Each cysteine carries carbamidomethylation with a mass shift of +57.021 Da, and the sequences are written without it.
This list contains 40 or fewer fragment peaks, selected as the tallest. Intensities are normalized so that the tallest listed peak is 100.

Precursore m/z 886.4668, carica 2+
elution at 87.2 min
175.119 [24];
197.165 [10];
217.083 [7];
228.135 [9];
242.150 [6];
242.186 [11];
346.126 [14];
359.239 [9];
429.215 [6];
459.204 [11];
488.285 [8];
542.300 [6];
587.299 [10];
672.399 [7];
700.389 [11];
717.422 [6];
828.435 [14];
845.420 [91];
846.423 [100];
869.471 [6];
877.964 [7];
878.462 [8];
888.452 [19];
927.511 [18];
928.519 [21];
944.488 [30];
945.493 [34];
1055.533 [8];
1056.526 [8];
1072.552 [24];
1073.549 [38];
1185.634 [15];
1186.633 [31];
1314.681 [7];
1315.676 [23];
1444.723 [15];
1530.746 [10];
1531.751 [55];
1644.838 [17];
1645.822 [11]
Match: KLSEELQVPMEEALR, near certain
Calculated mass: 1770.9186 Da
Explained intensity: 49%
Backbone bonds with an ion: 9 of 14
Protein match: Hemolymph juvenile hormone binding protein (A0A8R1WFH9)
Position in protein: 622-636
Protein's organism: Bombyx mori
Neutral mass: 1770.919 Da
Stretches of unproven order: K1-L2, S3-E4, P9-E11, A13-L14
What each peak is: 175.119 is y1; 242.186 is b2; 346.126 is internal SEE; 359.239 is y3; 488.285 is y4; 587.299 is b5; 700.389 is b6; 828.435 is b7; 845.420 is y7; 877.964 is prec-NH3²⁺; 878.462 is prec-NH3²⁺+i; 927.511 is b8; 928.519 is b8+i; 944.488 is y8; 945.493 is y8+i; 1055.533 is y9-NH3; 1072.552 is y9; 1185.634 is y10; 1314.681 is y11; 1530.746 is y13

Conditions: Derived from Bombyx mori. Experimental condition: material: whole animal; time: egg, freshly laid (white); stage: egg. Proteins were subjected to digestion with trypsin. Note that the data were acquired on Orbitrap Exploris 480 with HCD fragmentation.